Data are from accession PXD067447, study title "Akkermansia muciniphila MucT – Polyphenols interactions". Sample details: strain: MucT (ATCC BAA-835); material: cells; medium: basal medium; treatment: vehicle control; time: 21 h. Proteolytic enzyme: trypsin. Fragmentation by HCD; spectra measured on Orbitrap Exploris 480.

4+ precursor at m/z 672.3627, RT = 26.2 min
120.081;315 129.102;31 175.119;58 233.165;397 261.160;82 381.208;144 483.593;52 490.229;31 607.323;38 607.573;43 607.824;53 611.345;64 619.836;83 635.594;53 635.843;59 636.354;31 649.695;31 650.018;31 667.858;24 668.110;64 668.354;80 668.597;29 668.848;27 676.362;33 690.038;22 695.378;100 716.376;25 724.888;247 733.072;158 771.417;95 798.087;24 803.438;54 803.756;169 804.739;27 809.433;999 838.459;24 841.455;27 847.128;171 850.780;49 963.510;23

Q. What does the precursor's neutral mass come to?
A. 2685.422 Da = 4 × (m/z − 1.00728).

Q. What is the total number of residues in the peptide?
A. 22 residues in total.

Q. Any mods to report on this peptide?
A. No, none to report.

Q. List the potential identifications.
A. {"FINDLHDRVKPSFLKDMEAVRR": "99%"}

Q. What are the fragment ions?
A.
ion	m/z
imm F	120.081
y1	175.119
a2	233.165
b2	261.160
y6²⁺	381.208
y12³⁺	483.593
b4	490.229
y20⁴⁺	607.323
y20⁴⁺ M+1	607.573
y20⁴⁺ M+2	607.824
y15³⁺	611.345
b10²⁺	619.836
y21⁴⁺	635.594
y21⁴⁺ M+1	635.843
y16³⁺	649.695
p-H2O⁴⁺	667.858
p-NH3⁴⁺	668.110
b11²⁺	668.354
y11²⁺	676.362
y17³⁺	695.378
y12-NH3²⁺	716.376
y12²⁺	724.888
y18³⁺	733.072
y19³⁺	771.417
y20³⁺	809.433
y14²⁺	838.459
y21³⁺	847.128
b16²⁺	963.510